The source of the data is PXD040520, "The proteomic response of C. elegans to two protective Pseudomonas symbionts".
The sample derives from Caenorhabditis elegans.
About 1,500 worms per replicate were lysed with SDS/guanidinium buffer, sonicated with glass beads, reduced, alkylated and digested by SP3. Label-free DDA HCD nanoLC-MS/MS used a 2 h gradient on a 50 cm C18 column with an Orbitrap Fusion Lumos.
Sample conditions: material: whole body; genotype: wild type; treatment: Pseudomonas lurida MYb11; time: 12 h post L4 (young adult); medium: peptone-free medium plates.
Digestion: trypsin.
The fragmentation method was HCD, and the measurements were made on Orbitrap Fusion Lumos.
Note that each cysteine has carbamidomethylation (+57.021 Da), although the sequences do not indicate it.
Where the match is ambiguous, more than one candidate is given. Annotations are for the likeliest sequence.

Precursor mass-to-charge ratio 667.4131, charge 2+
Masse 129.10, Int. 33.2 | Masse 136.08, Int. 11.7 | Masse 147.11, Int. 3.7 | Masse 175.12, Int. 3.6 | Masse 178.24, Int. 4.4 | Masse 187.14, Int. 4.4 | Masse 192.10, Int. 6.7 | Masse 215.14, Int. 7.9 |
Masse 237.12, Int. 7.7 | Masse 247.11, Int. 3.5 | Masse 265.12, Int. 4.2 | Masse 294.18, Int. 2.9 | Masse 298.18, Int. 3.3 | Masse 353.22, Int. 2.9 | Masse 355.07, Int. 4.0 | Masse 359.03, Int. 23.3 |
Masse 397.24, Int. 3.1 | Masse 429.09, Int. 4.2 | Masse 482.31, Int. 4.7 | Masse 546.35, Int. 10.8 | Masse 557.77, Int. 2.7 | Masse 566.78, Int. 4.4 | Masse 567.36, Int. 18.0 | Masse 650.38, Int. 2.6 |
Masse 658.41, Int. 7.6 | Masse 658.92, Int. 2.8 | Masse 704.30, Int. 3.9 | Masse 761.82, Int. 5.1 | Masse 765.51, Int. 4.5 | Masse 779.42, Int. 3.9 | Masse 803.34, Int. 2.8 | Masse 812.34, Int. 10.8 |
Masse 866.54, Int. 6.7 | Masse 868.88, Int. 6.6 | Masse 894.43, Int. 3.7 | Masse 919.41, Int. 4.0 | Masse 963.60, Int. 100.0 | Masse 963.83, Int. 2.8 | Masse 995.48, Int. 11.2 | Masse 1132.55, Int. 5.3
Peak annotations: y1 = 175.12 | y5 = 567.36 | y7 = 765.51 | y8 = 866.54 | y9++ = 482.31 | y10++ = 546.35 | b9 = 963.60 | b3-H2O = 353.22 | b6-H2O = 650.38 | a2 = 215.14 | precursor-H2O++ = 658.41 | internal PTV = 298.18
Suggested sequence: ELKPTVVPVVPR (0.99)
Formula: C62H108N16O16; Precursor mass error: -1.0 ppm; Cleavages seen: 7 of 11; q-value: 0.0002; From protein: Long-chain-fatty-acid--CoA ligase (acs-13, V6CLI5); Protein's organism: Caenorhabditis elegans; Neutral mass: 1332.812 Da